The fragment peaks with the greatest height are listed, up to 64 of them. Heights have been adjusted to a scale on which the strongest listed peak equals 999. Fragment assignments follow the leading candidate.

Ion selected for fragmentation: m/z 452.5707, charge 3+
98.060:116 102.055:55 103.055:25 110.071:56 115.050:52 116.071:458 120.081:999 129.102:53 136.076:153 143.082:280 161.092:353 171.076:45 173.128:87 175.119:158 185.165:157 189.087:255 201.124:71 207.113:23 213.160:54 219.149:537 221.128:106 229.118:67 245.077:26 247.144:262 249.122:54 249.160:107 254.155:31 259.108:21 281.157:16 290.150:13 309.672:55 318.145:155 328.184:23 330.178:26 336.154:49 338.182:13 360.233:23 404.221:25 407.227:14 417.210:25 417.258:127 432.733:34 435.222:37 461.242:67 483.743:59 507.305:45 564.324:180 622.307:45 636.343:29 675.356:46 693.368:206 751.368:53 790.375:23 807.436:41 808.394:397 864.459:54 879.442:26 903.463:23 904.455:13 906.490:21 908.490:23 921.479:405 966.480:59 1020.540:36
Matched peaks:
175.12 y1
417.26 y2
564.32 y3
693.37 y4
808.39 y5
921.48 y6
461.24 y6(2+)
1020.54 y7
189.09 b2
336.15 b3
435.22 b4
675.36 y4-H2O
338.18 y4-H2O(2+)
903.46 y6-H2O
904.46 y6-NH3
171.08 b2-H2O
318.15 b3-H2O
417.21 b4-H2O
161.09 a2
407.23 a4
185.17 internal VL-CO
201.12 internal LD-CO
213.16 internal VL
219.15 internal FV-CO
221.13 internal TF-CO
229.12 internal LD
245.08 internal DE
247.14 internal FV
249.12 internal TF
328.18 internal VLD
102.06 imm E
120.08 imm F
Candidate: STFVLDEFK[+114.0429]R (confidence 99%)
Modifications: a diglycine remnant of ubiquitin on K9; Calculated monoisotopic mass: 1354.6881 Da; Error: +1.6 ppm; Share of listed intensity explained: 70%; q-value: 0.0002; Species: Mus musculus; Precursor neutral mass: 1354.690 Da

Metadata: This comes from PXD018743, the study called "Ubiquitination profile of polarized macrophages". organism=Mus musculus. Experimental condition: material: macrophages; treatment: interleukin-4; extract: K-ε-GG ubiquitin remnant peptide enrichment. Protease for the digest: trypsin. Fragment spectra were generated by HCD and measured on Q Exactive.